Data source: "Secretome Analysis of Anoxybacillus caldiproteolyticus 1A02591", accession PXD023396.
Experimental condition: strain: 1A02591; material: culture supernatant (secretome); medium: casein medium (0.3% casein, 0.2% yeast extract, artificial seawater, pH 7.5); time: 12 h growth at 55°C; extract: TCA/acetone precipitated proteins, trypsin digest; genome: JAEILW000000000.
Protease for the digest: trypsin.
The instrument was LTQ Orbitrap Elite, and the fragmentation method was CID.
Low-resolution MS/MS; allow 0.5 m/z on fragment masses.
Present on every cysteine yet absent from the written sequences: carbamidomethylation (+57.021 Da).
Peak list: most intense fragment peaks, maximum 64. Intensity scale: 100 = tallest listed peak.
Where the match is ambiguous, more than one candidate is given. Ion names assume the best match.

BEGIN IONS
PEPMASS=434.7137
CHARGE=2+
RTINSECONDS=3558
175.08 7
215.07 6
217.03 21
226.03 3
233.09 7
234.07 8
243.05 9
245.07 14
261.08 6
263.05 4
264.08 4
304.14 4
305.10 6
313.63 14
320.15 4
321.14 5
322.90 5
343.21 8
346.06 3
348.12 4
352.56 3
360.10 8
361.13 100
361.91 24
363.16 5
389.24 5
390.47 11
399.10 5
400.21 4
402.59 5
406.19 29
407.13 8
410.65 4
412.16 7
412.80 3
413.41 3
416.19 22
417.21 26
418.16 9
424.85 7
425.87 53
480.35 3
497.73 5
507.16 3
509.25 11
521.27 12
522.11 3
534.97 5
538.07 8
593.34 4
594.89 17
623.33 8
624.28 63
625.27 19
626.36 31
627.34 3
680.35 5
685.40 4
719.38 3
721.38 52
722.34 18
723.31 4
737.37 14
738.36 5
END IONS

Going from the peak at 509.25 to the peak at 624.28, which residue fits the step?
Spacing 115.03 -> aspartate (D), residue mass 115.03.

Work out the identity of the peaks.
217.03 -> a2, 243.05 -> y2-H2O, 245.07 -> b2, 261.08 -> y2, 360.10 -> b3, 361.13 -> y6 2+, 425.87 -> precursor-H2O 2+, 507.16 -> b4, 509.25 -> y4, 624.28 -> y5, 625.27 -> y5 M+1, 721.38 -> y6, 722.34 -> b6, 723.31 -> b6 M+1

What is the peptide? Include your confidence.
1. FPDFTNK (99%)

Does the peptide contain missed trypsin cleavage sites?
Zero.

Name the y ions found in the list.
y2, y4, y5 and y6.